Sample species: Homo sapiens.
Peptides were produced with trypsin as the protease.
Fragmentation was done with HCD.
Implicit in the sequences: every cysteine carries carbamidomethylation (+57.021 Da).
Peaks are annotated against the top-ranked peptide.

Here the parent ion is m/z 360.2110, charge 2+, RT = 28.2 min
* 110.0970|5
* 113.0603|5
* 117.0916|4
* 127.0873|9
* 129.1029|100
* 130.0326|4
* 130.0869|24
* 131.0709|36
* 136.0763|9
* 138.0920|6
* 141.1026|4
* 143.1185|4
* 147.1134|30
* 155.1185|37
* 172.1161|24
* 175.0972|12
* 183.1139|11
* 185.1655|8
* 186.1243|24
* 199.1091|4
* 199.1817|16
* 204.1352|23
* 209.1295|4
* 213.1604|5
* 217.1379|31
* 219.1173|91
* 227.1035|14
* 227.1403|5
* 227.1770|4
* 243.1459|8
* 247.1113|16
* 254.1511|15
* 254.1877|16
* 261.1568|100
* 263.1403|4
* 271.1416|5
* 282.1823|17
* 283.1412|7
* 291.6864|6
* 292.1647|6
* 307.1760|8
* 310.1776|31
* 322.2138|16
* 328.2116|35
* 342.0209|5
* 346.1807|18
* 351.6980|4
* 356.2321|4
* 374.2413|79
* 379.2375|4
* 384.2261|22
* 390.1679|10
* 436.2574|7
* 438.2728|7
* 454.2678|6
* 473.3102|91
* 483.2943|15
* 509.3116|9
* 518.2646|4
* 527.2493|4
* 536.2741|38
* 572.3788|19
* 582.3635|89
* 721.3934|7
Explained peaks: y1 147.1134, y2 204.1352, y3 261.1568, y4 374.2413, y5 473.3102, y6 572.3788, b2 247.1113, b3 346.1807, y1-H2O 129.1029, y1-NH3 130.0869, y2-H2O 186.1243, y3-H2O 243.1459, y4-H2O 356.2321, b2-CH4SO 183.1139, b3-CH4SO 282.1823, b6-CH4SO 509.3116, a2 219.1173, p-CH4SO(2+) 328.2116, p-NH3(2+) 351.6980
Leading candidate: M[Oxidation]VVLGGK
Assignment confidence: 0.99
Molecular formula: C31H58N8O9S; Calculated monoisotopic mass: 718.4047 Da; Backbone bonds with an ion: 6 of 6; Source protein: Kelch-like protein 6 (KLHL6, Q8WZ60); Location: 416-422; Residues whose order the peaks leave open: none